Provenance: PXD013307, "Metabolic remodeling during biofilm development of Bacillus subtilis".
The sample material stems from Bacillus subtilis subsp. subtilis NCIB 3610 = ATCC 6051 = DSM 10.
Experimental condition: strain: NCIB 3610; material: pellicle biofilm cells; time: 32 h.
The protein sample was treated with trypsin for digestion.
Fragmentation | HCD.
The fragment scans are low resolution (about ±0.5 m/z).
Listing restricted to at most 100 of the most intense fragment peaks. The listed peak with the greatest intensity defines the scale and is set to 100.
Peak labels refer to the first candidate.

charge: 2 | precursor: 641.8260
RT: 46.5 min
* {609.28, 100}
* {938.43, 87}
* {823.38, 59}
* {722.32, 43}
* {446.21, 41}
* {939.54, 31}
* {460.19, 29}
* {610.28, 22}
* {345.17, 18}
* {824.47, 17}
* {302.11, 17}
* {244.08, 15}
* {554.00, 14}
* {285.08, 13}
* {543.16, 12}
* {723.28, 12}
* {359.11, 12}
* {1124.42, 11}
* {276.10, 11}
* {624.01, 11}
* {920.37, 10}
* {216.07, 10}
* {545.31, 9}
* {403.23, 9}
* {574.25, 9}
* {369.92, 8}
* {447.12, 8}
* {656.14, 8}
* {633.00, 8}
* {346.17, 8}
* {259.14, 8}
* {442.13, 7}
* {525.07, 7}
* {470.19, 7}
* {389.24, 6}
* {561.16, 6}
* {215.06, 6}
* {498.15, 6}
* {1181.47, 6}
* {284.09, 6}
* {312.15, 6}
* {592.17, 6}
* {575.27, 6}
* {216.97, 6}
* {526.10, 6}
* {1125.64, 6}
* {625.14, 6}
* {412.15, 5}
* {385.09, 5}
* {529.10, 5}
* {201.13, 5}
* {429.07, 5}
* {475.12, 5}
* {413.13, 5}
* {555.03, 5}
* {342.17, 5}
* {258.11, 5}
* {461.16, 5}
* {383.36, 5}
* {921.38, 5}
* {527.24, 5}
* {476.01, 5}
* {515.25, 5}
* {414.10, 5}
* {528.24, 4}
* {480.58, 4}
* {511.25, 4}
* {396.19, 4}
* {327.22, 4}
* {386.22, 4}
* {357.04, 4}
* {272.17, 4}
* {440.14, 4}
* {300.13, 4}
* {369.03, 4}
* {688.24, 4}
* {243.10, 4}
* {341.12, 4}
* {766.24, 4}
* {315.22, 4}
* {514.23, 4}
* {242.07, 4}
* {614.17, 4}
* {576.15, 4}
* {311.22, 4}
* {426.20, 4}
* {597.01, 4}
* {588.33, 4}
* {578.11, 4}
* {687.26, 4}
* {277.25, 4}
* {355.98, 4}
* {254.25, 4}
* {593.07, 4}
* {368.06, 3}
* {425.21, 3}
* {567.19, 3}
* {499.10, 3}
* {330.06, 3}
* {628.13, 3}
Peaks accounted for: 609.28 y(5) | 938.43 y(8) | 823.38 y(7) | 722.32 y(6) | 446.21 y(4) | 939.54 y(8) 13C | 460.19 b(4) | 610.28 y(5) 13C | 345.17 b(3) | 824.47 y(7) 13C | 543.16 b(5)-18 | 723.28 y(6) 13C | 1124.42 y(9) | 276.10 y(2) | 920.37 y(8)-18 | 403.23 y(7)-18(2+) | 447.12 y(4) 13C | 442.13 b(4)-18 | 389.24 y(3) | 561.16 b(5) | 1181.47 y(10) | 258.11 y(2)-18 | 461.16 b(4) 13C
Leading candidate: TGWDTIYGLTR (almost certain, 99%)
Modifications: none; Theoretical neutral mass: 1281.6354 Da; Precursor mass error: +1.6 ppm; Explained intensity: 56%; Cleavages seen: 9 of 10; Organism: Bacillus subtilis; Measured neutral mass: 1281.637 Da